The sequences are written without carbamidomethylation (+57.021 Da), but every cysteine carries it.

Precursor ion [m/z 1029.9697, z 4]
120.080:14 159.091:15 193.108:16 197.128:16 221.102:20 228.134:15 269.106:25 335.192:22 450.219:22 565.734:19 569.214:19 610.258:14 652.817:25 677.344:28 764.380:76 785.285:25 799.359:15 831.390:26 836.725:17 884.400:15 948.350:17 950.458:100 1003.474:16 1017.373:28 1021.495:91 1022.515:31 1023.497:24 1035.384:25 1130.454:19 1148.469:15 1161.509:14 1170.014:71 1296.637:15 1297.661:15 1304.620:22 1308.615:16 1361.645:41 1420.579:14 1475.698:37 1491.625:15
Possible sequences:
1. HMNADTDYSIAEAAFNK(ac)GETAM(ox)TINGPWAWSNIDTSK isolated at M+1 (high, 85%)
Bond coverage: 16 of 36; Source protein: Maltose/maltodextrin-binding periplasmic protein (malE, P0AEX9); Location: 229-265; Residues the ladder does not order: H1-M2, N3-D5, T6-D7, E12-I24, P27-W28, N32-I33, T35-K37
Fragment assignments:
* 335.192 = y3
* 450.219 = y4
* 677.344 = y6
* 764.380 = y7
* 950.458 = y8
* 1021.495 = y9
* 1304.620 = y11
* 652.817 = y11²⁺
* 1361.645 = y12
* 1475.698 = y13
* 269.106 = b2
* 569.214 = b5
* 785.285 = b7
* 948.350 = b8
* 1035.384 = b9
* 1148.469 = b10
* 610.258 = b11²⁺
* 1003.474 = y9-H2O
* 1017.373 = b9-H2O
* 1130.454 = b10-H2O
* 565.734 = b10-H2O²⁺
* 228.134 = K(ac)G internal
* 120.080 = imm. F
* 159.091 = imm. W

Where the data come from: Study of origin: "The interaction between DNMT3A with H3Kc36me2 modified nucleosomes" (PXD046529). The sample is from Homo sapiens. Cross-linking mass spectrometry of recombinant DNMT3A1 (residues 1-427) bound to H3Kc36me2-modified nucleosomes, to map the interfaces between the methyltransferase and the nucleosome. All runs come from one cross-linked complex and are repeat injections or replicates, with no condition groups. Experimental condition: material: recombinant DNMT3A1 (1-427) in complex with H3Kc36me2 nucleosomes; treatment: EDC/sulfo-NHS cross-linking; extract: gel bands above DNMT3A1 1-427, tryptic digest. Digest: trypsin. Measured on Orbitrap Fusion Lumos.